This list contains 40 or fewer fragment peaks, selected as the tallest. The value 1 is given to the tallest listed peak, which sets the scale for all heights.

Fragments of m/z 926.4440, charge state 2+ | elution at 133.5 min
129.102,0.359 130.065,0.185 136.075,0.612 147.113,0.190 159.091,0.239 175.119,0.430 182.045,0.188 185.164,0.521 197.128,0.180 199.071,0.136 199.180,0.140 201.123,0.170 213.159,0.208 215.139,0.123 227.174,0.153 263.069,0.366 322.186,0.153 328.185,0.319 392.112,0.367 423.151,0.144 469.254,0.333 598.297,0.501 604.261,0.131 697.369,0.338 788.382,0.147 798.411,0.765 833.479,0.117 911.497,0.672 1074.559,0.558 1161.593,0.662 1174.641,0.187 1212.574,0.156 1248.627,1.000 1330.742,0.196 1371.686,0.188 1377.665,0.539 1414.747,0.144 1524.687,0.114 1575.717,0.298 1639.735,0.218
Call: LVDM[Oxidation]ESSYLTVEFFR 99%
Calculated mass: 1850.8761 Da | Bond coverage: 13 of 14 | Protein's organism: Arabidopsis thaliana | Observed mass: 1850.873 Da | Order not fixed by the main ion series: L1-V2
Peak labels: 175.119 [y1 +R]; 322.186 [y2 +F]; 469.254 [y3 +F]; 598.297 [y4 +E]; 697.369 [y5 +V]; 798.411 [y6 +T]; 911.497 [y7 +L]; 1074.559 [y8 +Y]; 1161.593 [y9 +S]; 1248.627 [y10 +S]; 1377.665 [y11 +E]; 1524.687 [y12 +M[Oxidation]]; 1639.735 [y13 +D]; 213.159 [b2 +LV]; 328.185 [b3 +D]; 604.261 [b5 +M[Oxidation]E]; 185.164 [a2]; 197.128 [LT-H2O internal]; 201.123 [TV internal]; 215.139 [LT internal]; 263.069 [DM[Oxidation] internal]; 392.112 [DM[Oxidation]E internal]; 136.075 [imm. Y]

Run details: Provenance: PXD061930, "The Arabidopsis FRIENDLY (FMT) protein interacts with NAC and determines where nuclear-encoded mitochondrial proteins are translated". In terms of species, the sample is from Arabidopsis thaliana. Experimental condition: material: seedlings; time: 8 days growth, 6 h biotin labelling; medium: liquid medium; extract: streptavidin-purified biotinylated proteins, on-bead trypsin digest. The proteins underwent trypsin digestion. What were the spectra measured on? Q Exactive Plus.